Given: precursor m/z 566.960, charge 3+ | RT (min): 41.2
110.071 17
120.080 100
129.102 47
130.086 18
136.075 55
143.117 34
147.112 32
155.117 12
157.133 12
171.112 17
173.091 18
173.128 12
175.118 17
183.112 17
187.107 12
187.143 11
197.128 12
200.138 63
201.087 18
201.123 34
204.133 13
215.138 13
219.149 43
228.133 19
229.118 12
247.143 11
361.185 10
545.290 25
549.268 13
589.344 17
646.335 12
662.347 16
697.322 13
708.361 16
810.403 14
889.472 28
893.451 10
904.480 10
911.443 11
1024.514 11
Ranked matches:
- NLYNAVLTAATPETAK and a sodium ion in place of a proton (+21.982 Da), position not fixed by the fragments, 40%
Precursor neutral mass: 1697.858 Da
What each peak is:
129.102 → y1-18
130.086 → y1-17
136.075 → Y immonium
147.112 → y1
200.138 → a2
201.123 → y2-17
228.133 → b2
549.268 → y5-18
646.335 → y13-17^2
810.403 → y8
889.472 → b8
911.443 → y9
1024.514 → y10

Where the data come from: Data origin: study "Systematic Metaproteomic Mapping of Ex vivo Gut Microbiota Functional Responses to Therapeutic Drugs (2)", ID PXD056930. The sample: organism: human gut metagenome; material: feces (ex vivo cultured gut microbiota). Cleaved with trypsin. The spectra come from Orbitrap Exploris 480, and fragmentation was by HCD.